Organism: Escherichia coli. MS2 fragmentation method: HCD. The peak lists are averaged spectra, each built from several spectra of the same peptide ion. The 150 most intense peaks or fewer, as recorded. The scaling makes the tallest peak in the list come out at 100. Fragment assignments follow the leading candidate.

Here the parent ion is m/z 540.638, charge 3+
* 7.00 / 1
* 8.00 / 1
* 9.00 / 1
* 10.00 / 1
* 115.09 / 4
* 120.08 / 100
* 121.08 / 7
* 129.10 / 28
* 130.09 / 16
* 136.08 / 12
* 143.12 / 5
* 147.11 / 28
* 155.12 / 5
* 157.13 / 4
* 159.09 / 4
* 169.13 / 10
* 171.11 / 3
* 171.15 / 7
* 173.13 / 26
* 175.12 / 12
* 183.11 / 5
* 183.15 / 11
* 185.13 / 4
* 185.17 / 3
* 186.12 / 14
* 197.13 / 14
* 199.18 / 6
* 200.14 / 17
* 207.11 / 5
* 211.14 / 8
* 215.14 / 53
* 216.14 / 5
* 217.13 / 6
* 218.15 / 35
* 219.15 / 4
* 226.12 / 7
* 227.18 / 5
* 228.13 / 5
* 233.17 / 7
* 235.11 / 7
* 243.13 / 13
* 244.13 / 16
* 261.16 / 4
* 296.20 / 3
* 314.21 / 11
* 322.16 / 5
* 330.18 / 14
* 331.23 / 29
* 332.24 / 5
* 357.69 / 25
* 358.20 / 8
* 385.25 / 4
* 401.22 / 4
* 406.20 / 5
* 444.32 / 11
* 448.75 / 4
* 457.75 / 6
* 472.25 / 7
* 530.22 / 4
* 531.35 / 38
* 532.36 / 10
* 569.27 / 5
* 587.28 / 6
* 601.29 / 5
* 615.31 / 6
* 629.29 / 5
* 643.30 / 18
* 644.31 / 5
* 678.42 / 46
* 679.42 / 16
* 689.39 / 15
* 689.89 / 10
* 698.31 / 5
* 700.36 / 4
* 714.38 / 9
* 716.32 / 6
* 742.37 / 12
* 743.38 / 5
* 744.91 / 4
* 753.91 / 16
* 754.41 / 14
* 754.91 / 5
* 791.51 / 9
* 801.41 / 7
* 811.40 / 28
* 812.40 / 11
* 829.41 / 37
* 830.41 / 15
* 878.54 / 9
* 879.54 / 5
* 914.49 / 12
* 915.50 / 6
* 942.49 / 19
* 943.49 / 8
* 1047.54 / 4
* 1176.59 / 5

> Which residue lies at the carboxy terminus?
The residue is lysine (K).

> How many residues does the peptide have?
14 residues in total.

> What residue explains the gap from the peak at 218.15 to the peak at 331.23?
The gap amounts to 113.08; the matching residue is leucine or isoleucine (L/I) at residue mass 113.08.

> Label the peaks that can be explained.
120.08 → imm F
121.08 → imm F 13C
129.10 → y1-H2O
130.09 → y1-NH3
147.11 → y1
157.13 → internal-LA-CO
185.13 → internal-LA
199.18 → internal-IL-CO
200.14 → y2-H2O
207.11 → internal-FS-CO
215.14 → a2
216.14 → a2 13C
218.15 → y2
219.15 → y2 13C
227.18 → internal-IL
233.17 → internal-LF-CO
235.11 → internal-FS
243.13 → b2
261.16 → internal-LF
314.21 → y3-NH3
322.16 → b5^2
331.23 → y3
332.24 → y3 13C
385.25 → internal-SILA
406.20 → b7-H2O^2
444.32 → y4
472.25 → internal-REVS
530.22 → internal-EDRE
531.35 → y5
532.36 → y5 13C
615.31 → a5
643.30 → b5
644.31 → b5 13C
678.42 → y6
679.42 → y6 13C
689.39 → y12^2
689.89 → y12^2 13C
714.38 → a6
742.37 → b6
743.38 → b6 13C
744.91 → y13-H2O^2
753.91 → y13^2
754.41 → y13^2 13C
754.91 → y13^2 13C2
791.51 → y7
801.41 → a7
811.40 → b7-H2O
812.40 → b7-H2O 13C
829.41 → b7
830.41 → b7 13C
878.54 → y8
879.54 → y8 13C
914.49 → a8
915.50 → a8 13C
942.49 → b8
943.49 → b8 13C
1176.59 → b10

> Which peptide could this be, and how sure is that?
1. LEDREVSLFSILAK (prob. 0.99)

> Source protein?
7-carboxy-7-deazaguanine synthase (queE, P64554), residues 47 to 60.

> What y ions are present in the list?
y1, y2, y3, y4, y5, y6, y7, y8, y12 and y13.

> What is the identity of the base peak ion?
Peak m/z 120.08 -> imm F: the immonium ion of phenylalanine.